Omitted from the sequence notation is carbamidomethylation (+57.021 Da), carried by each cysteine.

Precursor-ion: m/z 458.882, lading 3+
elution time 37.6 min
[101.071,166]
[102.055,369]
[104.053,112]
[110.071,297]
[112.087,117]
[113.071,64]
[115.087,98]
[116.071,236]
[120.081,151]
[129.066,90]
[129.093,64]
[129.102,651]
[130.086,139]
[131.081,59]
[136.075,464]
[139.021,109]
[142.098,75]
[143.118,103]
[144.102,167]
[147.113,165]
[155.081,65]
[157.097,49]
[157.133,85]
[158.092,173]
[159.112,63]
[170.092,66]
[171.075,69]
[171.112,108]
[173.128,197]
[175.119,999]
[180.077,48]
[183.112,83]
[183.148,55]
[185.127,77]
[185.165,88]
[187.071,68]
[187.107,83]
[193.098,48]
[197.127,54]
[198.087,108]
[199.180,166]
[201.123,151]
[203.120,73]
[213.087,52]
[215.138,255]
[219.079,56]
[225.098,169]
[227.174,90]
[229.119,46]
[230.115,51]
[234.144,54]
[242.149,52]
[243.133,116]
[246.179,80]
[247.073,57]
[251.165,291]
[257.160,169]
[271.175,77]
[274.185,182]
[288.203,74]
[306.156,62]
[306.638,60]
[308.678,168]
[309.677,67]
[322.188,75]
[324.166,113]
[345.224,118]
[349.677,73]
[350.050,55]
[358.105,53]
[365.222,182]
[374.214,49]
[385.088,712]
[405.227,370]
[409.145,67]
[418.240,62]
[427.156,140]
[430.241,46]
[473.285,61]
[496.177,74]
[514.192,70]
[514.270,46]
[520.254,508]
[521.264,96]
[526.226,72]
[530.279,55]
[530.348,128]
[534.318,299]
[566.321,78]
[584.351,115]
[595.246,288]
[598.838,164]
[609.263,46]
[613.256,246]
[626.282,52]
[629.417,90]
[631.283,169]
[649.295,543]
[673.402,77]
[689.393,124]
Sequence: VSHSDSIEDMVR
Reliability: 99%
Molecular formula: C55H91N17O22S
Calculated mass: 1373.6245 Da
Share of listed intensity explained: 36%
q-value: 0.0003
Matched peaks: 175.119 y1; 274.185 y2; 405.227 y3; 203.120 y3²⁺; 520.254 y4; 649.295 y5; 187.107 b2; 324.166 b3; 526.226 b5; 613.256 b6; 158.092 y1-NH3; 257.160 y2-NH3; 631.283 y5-H2O; 306.156 b3-H2O; 595.246 b6-H2O; 159.112 a2; 427.156 internal-SHSD; 102.055 imm E; 104.053 imm M; 110.071 imm H; 112.087 imm R-NH3

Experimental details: Digest: trypsin. Instrument: Q Exactive (fragmentation by HCD).